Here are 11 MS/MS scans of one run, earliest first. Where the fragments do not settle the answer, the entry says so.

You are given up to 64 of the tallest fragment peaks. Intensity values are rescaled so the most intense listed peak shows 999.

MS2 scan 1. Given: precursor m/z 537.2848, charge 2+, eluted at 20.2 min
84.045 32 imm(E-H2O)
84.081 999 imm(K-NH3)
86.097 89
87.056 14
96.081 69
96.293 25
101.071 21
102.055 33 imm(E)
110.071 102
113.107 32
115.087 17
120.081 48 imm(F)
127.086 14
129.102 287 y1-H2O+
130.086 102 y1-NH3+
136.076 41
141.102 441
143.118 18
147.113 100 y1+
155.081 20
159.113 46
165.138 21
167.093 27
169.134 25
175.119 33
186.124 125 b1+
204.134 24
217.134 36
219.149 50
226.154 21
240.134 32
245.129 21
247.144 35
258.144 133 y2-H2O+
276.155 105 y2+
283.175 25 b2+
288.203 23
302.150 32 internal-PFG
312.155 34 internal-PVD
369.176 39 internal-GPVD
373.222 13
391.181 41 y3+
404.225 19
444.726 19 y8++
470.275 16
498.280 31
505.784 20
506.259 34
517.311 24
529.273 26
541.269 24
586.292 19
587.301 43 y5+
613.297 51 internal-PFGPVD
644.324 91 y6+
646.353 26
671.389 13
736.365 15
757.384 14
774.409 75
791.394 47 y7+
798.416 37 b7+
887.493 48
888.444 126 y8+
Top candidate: (cam)-KPFGPVDEK
Certainty: possible
Close rivals: K(cam)PFGPVDEK [unlikely]

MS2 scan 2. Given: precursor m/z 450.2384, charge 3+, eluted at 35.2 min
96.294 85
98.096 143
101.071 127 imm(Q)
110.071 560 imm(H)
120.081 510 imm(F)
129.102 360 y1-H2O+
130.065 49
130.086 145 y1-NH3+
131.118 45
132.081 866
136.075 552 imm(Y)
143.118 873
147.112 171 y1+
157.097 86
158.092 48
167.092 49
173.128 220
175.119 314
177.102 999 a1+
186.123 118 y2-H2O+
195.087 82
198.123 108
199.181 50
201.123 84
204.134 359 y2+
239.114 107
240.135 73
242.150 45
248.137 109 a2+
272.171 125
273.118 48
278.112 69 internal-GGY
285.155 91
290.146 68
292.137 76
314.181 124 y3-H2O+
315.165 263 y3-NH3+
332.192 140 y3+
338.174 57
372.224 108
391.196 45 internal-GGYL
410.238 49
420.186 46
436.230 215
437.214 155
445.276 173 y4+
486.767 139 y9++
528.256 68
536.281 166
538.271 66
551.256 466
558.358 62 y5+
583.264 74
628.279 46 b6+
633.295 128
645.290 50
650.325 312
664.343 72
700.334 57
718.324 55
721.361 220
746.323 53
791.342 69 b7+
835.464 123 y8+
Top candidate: (cam)-FATHGGYLLQGK
Certainty: likely

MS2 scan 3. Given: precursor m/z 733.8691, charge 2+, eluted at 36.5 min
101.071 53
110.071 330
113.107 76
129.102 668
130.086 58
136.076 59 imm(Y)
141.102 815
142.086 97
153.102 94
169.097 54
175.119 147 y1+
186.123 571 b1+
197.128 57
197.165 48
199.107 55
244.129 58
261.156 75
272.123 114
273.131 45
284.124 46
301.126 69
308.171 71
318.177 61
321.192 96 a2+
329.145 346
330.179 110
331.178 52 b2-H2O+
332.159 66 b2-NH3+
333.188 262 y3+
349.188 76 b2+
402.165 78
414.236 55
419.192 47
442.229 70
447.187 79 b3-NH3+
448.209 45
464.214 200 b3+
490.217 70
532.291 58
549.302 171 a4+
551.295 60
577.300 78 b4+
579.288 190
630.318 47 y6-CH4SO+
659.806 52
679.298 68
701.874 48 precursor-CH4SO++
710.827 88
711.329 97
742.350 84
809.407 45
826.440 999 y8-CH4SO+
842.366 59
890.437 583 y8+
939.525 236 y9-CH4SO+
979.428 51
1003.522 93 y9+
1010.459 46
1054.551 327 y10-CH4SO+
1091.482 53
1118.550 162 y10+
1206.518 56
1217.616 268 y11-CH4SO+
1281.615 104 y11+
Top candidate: (cam)-KYDIPVVM(ox)DSAR
Certainty: likely
Close rivals: K(cam)YDIPVVM(ox)DSAR [unlikely]

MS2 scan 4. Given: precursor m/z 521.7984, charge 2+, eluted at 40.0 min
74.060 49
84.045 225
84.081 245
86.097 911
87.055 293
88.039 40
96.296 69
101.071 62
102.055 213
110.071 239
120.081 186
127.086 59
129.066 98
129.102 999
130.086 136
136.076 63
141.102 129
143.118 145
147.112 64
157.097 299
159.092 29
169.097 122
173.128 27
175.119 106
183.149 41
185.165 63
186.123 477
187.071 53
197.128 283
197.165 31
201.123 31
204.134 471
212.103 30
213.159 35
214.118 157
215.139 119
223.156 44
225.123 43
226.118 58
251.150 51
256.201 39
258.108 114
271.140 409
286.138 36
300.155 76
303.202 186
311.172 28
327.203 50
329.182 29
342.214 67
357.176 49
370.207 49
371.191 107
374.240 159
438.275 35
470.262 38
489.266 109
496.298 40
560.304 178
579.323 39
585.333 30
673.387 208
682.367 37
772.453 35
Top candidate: no peptide assigned

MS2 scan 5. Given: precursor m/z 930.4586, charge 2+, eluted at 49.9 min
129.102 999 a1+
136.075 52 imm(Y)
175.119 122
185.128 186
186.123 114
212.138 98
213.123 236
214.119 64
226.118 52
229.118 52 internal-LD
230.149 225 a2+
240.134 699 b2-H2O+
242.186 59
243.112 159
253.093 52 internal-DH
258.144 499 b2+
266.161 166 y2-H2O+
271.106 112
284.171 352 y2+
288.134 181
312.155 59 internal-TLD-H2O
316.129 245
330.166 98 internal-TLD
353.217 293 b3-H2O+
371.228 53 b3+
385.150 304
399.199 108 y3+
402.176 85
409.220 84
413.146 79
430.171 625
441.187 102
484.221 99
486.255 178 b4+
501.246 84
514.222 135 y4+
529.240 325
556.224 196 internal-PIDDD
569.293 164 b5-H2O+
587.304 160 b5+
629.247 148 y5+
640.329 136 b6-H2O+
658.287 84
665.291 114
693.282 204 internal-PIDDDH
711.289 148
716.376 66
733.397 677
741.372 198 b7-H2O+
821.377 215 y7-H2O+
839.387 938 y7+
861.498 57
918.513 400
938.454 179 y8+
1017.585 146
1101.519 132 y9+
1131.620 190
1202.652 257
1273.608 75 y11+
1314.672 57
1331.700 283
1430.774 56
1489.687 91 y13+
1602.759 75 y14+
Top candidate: (cam)-VTLDTATYVPIDDDHK
Certainty: likely

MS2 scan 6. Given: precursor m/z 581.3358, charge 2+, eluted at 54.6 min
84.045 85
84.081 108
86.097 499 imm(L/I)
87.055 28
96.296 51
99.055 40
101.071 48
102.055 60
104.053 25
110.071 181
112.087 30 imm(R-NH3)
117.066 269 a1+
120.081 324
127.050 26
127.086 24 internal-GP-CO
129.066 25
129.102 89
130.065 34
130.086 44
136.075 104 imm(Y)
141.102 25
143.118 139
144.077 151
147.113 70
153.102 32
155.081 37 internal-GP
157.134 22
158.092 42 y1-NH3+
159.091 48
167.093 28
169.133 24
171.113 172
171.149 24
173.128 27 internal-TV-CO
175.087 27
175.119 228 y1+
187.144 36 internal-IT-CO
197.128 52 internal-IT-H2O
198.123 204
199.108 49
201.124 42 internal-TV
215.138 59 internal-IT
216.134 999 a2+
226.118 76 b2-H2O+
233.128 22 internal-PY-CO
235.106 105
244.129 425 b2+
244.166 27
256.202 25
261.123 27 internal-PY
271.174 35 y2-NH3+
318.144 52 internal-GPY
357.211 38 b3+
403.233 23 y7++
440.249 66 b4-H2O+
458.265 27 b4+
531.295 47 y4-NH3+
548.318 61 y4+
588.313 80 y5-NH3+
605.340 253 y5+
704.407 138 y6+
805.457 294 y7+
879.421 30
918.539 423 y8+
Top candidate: (cam)-SVITVGPYLR
Certainty: likely

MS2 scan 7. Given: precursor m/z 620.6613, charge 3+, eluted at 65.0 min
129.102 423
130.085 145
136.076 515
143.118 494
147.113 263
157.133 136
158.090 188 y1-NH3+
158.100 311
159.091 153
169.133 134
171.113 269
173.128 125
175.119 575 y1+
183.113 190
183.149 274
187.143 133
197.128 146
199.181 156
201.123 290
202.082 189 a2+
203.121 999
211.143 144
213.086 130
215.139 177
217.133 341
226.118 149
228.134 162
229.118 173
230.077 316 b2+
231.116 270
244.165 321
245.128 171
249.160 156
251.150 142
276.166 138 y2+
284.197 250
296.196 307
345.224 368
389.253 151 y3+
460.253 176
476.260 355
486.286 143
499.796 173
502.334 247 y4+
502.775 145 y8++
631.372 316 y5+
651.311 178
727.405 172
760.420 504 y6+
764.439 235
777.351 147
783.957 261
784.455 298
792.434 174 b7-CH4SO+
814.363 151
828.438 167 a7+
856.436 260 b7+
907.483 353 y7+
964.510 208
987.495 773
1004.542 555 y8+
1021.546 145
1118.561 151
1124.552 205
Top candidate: (cam)-GDIM(ox)RPIPFEELLTR
Certainty: likely

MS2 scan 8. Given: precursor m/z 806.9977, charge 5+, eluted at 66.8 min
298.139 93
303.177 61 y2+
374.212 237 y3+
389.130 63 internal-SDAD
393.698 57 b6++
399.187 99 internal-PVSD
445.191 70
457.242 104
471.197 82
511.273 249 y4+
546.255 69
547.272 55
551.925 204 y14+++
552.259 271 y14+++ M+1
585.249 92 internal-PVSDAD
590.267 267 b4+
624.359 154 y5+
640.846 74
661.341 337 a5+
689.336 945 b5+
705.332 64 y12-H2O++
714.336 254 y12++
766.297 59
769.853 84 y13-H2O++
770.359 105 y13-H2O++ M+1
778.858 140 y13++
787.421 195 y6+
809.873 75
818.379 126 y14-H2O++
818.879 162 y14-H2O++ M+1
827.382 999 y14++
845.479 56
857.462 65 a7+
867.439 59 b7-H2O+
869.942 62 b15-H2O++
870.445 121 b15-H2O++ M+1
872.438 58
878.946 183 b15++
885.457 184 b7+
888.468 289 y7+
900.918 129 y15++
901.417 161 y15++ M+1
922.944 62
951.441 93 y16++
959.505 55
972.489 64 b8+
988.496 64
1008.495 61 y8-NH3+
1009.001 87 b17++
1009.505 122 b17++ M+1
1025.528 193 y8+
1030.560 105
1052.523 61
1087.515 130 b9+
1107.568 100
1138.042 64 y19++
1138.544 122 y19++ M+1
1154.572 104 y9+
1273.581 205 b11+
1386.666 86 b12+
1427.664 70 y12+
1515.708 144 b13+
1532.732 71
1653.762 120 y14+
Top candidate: (cam)-DRFNVPVSDADIEKLPYITFPEGSEEHTYLHAQR
Certainty: likely

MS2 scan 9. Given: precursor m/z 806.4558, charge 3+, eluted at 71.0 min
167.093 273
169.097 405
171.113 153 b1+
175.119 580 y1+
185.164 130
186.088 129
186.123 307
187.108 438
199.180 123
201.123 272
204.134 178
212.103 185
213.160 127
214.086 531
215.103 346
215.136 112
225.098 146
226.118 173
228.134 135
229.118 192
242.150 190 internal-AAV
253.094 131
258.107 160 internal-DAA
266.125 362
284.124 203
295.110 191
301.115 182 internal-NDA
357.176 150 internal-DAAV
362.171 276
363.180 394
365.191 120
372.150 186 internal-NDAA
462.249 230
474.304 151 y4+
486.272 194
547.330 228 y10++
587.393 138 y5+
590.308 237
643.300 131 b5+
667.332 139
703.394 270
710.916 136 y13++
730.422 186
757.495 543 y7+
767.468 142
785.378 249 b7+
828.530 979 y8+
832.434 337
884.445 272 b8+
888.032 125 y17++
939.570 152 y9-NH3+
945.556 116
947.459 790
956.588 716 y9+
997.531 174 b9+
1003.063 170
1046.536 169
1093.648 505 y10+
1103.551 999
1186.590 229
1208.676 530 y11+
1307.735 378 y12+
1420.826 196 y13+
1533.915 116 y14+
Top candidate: (cam)-LDKNDAAVLLVDHQAGLLSLVR
Certainty: possible
Close rivals: LDK(cam)NDAAVLLVDHQAGLLSLVR [unlikely]

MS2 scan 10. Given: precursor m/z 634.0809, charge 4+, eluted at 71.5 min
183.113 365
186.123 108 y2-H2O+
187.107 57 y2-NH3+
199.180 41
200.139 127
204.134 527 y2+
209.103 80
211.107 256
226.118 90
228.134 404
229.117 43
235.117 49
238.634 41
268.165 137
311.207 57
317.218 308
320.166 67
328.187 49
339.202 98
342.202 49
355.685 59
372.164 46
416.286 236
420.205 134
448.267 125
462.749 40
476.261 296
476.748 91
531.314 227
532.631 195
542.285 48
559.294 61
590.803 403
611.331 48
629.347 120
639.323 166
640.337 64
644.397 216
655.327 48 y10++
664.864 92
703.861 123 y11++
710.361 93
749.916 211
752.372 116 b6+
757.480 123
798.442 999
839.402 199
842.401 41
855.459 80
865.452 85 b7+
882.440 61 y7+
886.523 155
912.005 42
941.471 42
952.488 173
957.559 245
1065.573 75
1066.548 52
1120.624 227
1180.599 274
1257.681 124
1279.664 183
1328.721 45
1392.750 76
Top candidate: LPHFEQLVYPQWLH(cam)DLQQGK
Certainty: unlikely

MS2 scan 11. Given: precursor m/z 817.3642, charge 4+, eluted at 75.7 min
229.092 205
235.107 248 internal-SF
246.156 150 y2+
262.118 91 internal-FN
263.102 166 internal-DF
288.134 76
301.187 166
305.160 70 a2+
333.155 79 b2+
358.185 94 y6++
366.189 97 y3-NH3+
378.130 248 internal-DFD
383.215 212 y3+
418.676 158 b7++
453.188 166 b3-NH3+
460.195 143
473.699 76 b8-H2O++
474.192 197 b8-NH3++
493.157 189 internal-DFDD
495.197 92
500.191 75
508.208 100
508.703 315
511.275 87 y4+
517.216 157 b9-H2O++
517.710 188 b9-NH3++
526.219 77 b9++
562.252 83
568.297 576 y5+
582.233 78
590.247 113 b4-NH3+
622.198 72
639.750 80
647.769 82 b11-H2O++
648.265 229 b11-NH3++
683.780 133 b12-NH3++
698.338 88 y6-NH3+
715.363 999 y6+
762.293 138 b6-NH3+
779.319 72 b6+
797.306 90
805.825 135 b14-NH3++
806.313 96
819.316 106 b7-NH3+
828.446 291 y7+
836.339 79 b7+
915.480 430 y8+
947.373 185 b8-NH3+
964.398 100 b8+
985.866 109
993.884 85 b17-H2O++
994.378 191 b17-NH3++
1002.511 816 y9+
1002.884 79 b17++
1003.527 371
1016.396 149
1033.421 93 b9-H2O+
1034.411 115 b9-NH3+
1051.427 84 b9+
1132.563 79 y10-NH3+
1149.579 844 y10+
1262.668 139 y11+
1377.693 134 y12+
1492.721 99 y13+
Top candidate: (cam)-QFHHGDGQSFNAEDFDDIFSSIFGQHAR
Certainty: likely

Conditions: Organism: Escherichia coli. Peptides were produced with trypsin as the protease. MS instrument: Q Exactive | fragmentation: HCD.